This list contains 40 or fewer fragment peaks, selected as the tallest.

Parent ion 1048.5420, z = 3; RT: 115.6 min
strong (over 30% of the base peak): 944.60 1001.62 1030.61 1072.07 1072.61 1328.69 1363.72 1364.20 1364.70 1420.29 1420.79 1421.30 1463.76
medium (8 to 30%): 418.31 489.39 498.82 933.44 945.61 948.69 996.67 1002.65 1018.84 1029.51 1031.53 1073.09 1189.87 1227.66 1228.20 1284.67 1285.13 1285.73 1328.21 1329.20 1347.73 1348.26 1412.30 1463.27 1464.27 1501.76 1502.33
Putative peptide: [iTRAQ8plex]-LASGGPVDTGPEYQQEVDRELFK[iTRAQ8plex]
Match probability: 90%
Calculated mass: 3142.6396 Da
Intensity explained: 32%
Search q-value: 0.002
From protein: ATP synthase peripheral stalk subunit F6, mitochondrial (Atp5pf, P21571)
Residues: 55-77
Residues the ladder does not order: P6-D8, T9-P11, E12-D18, R19-K23
Marked peaks:
996.67 → y5
498.82 → y5++
944.60 → y12++
1072.07 → y15++ +TGP
1227.66 → y18++ +PVD
1285.13 → y20++ +GG
1328.21 → y21++ +S
1363.72 → y22++ +A
418.31 → b1 +[iTRAQ8plex]-L
489.39 → b2 +A
1001.62 → b8
1002.65 → b8 isotope

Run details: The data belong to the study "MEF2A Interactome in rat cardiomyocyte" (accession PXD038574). Origin (species): Rattus norvegicus. Experimental condition: strain: Sprague Dawley; material: primary neonatal cardiomyocytes; treatment: anti-Flag immunoprecipitation; medium: DMEM/F12 with 10% fetal bovine serum; mixed conditions: 3 Flag-MEF2A transfected and 3 non-transfected control IPs. Cleaved with trypsin. Fragmentation was carried out by CID, with Orbitrap Fusion as the instrument. Low-resolution MS/MS; allow 0.5 m/z on fragment masses.